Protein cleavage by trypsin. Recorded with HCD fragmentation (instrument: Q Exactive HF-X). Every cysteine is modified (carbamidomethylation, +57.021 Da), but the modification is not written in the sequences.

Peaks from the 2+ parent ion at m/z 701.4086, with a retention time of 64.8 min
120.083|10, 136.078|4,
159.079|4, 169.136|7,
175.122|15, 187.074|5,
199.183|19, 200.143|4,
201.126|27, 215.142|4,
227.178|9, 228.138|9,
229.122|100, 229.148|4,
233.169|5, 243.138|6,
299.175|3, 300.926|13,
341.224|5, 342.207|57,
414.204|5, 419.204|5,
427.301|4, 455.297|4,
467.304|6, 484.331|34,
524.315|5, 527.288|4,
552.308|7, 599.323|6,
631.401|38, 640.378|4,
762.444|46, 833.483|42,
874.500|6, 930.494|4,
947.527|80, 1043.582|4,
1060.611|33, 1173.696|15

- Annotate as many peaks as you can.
  175.12 (y1 +R) | 484.33 (y4 +PLV) | 631.40 (y5 +F) | 762.44 (y6 +M) | 833.48 (y7 +A) | 947.53 (y8 +N) | 1060.61 (y9 +L) | 1173.70 (y10 +L) | 229.12 (b2 +VE) | 342.21 (b3 +L) | 455.30 (b4 +L) | 640.38 (b6 +NA) | 467.30 (y4-NH3) | 930.49 (y8-NH3) | 1043.58 (y9-NH3) | 552.31 (b5-NH3) | 201.13 (a2) | 199.18 (LL-CO internal) | 200.14 (LN-CO internal) | 215.14 (EL-CO internal) | 227.18 (LL internal) | 228.14 (LN internal) | 243.14 (EL internal) | 299.18 (LNA internal) | 341.22 (LLN internal) | 120.08 (imm. F)

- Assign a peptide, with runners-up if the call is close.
  VELLNAMFPLVR
Confidence: 99%
Close rivals: -

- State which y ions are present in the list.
  y1, y4, y5, y6, y7, y8, y9 and y10.